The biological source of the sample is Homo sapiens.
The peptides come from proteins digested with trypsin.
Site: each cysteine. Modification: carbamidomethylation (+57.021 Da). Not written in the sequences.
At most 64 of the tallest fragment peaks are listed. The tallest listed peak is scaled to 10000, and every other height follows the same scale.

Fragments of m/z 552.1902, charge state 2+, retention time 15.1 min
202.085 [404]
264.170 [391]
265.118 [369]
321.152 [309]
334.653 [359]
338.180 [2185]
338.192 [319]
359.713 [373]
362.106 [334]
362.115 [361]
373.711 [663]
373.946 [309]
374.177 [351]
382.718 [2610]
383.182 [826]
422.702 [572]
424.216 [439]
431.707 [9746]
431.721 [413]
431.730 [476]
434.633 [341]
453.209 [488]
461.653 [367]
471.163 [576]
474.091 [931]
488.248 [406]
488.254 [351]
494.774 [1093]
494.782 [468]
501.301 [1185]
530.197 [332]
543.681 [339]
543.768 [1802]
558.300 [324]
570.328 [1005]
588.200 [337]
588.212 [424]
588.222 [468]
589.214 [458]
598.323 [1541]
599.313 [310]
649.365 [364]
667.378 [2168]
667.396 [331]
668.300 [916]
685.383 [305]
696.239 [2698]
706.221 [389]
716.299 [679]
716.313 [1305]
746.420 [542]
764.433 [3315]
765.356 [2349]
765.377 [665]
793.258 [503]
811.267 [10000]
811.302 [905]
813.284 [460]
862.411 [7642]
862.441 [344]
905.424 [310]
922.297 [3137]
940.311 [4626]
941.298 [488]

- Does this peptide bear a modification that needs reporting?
  Yes, specifically phosphorylation on Y4.

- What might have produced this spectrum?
  YEDY(ph)DYR
Estimated confidence: very strong, 99%
Also possible: none found

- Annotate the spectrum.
  a2	265.118
y2-NH3	321.152
y2	338.180
y3	453.209
y6-H2O^2+	461.653
internal-DY(ph)D	474.091
parent-NH3^2+	543.681
y4	696.239
y5-H2O	793.258
y5	811.267
y6-H2O	922.297
y6	940.311